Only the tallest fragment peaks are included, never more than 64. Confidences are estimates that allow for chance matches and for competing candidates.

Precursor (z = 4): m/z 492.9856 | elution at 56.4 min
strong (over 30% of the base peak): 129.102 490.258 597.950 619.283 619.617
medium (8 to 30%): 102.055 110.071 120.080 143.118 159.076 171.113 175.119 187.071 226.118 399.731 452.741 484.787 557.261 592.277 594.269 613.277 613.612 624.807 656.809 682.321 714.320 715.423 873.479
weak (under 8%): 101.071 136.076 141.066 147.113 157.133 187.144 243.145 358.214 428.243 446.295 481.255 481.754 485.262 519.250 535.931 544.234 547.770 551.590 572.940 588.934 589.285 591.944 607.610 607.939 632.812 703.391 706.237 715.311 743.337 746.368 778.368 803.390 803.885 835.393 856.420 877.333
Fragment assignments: 175.119 (y1) | 490.258 (y7++) | 547.770 (y8++) | 656.809 (y10++) | 714.320 (y11++) | 778.368 (y12++) | 519.250 (y12+++) | 835.393 (y13++) | 557.261 (y13+++) | 619.283 (y15+++) | 171.113 (b2) | 703.391 (y5-NH3) | 452.741 (y6-H2O++) | 481.255 (y7-H2O++) | 624.807 (y10-CH4SO++) | 682.321 (y11-CH4SO++) | 746.368 (y12-CH4SO++) | 803.390 (y13-CH4SO++) | 143.118 (a2) | 102.055 (Imm-E) | 120.080 (Imm-F) | 481.754 (y7-H2O++ isotope) | 619.617 (y15+++ isotope) | 803.885 (y13-CH4SO++ isotope)
Putative peptide: IGENKDAM(ox)DGW(ox)FRLER (0.70)
Precursor neutral mass: 1967.913 Da

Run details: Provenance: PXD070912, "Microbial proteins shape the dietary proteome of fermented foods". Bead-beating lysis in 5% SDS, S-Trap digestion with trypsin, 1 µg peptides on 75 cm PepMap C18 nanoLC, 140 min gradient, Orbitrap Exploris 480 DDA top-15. Recorded for this sample: material: tempeh; extract: SDS lysate, S-Trap tryptic peptides. Proteolysis was carried out with trypsin. Fragmentation: HCD; instrument: Orbitrap Exploris 480.